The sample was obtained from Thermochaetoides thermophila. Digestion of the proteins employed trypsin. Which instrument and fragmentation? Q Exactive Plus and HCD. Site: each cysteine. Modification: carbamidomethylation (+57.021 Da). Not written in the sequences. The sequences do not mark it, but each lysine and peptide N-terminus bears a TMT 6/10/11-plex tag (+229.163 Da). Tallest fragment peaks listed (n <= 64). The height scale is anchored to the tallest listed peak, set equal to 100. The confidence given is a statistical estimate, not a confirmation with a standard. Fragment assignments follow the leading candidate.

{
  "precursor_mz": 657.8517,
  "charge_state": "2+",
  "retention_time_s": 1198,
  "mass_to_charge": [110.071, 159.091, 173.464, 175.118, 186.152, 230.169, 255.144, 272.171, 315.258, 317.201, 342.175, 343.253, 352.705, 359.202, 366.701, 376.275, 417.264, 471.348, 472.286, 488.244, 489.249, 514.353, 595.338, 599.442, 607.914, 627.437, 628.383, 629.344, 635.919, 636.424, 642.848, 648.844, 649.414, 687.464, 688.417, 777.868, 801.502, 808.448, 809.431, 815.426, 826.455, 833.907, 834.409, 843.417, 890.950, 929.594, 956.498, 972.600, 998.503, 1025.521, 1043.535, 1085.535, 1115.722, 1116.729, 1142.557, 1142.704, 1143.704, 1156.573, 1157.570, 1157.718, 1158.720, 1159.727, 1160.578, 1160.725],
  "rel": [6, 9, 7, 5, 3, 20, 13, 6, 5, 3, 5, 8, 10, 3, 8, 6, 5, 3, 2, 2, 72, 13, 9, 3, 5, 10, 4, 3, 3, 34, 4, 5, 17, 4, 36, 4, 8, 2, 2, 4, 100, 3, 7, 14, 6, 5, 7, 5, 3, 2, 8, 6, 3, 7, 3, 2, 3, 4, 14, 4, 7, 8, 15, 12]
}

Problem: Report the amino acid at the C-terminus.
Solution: That is arginine (R).

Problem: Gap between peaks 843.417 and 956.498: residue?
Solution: The step is 113.081; leucine or isoleucine (L/I) has residue mass 113.084 and matches it.

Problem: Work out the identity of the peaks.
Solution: y1 +R (175.118) | y2 +P (272.171) | y3 +S (359.202) | y4 +L (472.286) | y7 +PAW (826.455) | y9 +GD (998.503) | b1 +S (317.201) | b3 +GD (489.249) | b6 +PAW (843.417) | b7 +L (956.498) | b8 +S (1043.535) | y2-NH3 (255.144) | y3-NH3 (342.175) | y7-H2O (808.448) | y7-NH3 (809.431) | b8-H2O (1025.521) | a6 (815.426) | precursor-H2O++ (648.844) | Imm-W (159.091) | cleaved tag (230.169)

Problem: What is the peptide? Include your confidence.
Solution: SGDPAWLSPR
ID confidence: 0.99
Close rivals: none close

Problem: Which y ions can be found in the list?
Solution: y1, y2, y3, y4, y7 and y9.

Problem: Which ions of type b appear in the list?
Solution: b1, b3, b6, b7 and b8.

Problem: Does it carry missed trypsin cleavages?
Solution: None were missed.